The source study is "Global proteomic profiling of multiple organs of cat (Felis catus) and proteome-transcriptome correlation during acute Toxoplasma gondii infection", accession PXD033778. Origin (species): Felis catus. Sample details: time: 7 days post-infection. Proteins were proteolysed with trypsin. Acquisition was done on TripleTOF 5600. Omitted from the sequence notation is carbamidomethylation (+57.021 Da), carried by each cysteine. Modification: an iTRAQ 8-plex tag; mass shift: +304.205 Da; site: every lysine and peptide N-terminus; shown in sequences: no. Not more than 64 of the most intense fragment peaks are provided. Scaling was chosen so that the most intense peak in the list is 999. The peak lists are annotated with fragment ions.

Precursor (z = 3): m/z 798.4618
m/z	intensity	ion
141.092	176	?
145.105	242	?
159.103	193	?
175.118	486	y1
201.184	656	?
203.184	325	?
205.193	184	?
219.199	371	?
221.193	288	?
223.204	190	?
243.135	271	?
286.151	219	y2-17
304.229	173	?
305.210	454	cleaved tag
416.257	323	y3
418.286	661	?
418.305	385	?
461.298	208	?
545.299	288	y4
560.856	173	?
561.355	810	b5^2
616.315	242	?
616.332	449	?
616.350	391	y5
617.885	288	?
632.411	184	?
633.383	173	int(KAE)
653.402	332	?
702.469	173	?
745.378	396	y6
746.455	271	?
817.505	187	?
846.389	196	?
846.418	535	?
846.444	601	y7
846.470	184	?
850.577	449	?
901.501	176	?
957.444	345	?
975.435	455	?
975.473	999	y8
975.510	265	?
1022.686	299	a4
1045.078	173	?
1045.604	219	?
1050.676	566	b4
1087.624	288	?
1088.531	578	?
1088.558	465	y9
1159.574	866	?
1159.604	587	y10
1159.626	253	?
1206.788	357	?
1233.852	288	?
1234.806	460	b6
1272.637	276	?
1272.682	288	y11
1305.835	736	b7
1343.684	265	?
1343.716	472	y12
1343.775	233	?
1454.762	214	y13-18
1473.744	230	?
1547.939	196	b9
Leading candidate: LKAEALAIETEAELQR, probability 99%
Calculated mass: 2392.3787 Da; Intensity explained: 42%; Bonds covered: 11 of 15; Precursor neutral mass: 2392.364 Da